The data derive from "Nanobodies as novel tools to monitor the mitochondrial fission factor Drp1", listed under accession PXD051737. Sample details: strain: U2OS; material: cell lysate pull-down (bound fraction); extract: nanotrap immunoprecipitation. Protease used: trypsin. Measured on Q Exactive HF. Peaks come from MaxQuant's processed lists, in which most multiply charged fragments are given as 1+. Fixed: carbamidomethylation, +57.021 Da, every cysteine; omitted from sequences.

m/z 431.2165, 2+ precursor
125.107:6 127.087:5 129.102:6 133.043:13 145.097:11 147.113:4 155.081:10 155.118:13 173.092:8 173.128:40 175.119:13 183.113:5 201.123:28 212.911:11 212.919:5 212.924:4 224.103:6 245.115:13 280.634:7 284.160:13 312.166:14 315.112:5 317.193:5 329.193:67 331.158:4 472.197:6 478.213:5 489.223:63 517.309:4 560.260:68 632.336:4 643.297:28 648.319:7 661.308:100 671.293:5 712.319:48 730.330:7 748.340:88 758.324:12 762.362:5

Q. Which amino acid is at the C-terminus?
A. That is arginine (R).

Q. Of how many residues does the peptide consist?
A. The peptide has 8 residues.

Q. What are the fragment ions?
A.
mz,ion
175.12,y1
329.19,y3
489.22,y4
245.12,y4²⁺
560.26,y5
280.63,y5²⁺
661.31,y6
331.16,y6²⁺
748.34,y7
201.12,b2
312.17,y3-NH3
472.20,y4-NH3
643.30,y6-H2O
730.33,y7-H2O
183.11,b2-H2O
284.16,b3-H2O
173.13,a2
127.09,internal PG-CO
145.10,internal TA-CO
155.08,internal PG
173.09,internal TA
315.11,internal CPG
133.04,C(cam) immonium

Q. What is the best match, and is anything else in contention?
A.
- LSTACPGR	99%

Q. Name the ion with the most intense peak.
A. The peak at m/z 661.308 is assigned to y6, which represents the last 6 residues (TACPGR), charge 1+.